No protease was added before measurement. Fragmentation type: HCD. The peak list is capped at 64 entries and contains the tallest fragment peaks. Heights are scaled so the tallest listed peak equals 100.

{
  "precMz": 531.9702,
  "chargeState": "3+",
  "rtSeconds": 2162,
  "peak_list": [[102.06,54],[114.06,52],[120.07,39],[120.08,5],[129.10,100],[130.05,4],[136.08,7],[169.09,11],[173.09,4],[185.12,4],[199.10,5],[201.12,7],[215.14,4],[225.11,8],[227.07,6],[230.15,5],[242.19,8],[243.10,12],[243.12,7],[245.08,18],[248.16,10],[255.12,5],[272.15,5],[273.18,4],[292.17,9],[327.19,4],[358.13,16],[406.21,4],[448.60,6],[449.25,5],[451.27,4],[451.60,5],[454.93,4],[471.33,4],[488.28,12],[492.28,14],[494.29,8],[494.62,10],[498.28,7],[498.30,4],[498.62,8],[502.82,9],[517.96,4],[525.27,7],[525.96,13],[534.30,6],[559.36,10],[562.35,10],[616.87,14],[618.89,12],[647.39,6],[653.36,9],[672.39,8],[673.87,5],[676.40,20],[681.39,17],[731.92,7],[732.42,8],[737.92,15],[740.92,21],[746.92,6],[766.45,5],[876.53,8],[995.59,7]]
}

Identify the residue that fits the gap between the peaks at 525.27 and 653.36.
The residue matching the gap of 128.09 is lysine (K), residue mass 128.09.

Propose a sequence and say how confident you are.
[+42.0106]-AEDIKTKIKNYKT
ID confidence: confident, 99%

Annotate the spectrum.
  102.06 y1-H2O
  114.06 b1
  120.07 y1
  740.92 y12++
  676.40 y11++
  245.08 int ED
  358.13 b3
  737.92 b12++
  525.96 prec-H2O+++
  243.10 b2
  618.89 y10++
  248.16 y2
  562.35 y9++
  494.62 y12+++ iso1
  653.36 y5
  292.17 int YK
  876.53 y7-H2O
  494.29 y12+++
  732.42 y12-H2O++ iso1
  242.19 int IK
  731.92 y12-H2O++
  525.27 y4
  136.08 imm Y
  995.59 y8
  534.30 int KNYK
  227.07 int ED-H2O
  230.15 y2-H2O
  673.87 b11++
  451.60 y11+++ iso1
  766.45 y6
  471.33 int IKTK
  498.30 y8++
  406.21 b7-NH3++
  451.27 y11+++
  327.19 y5++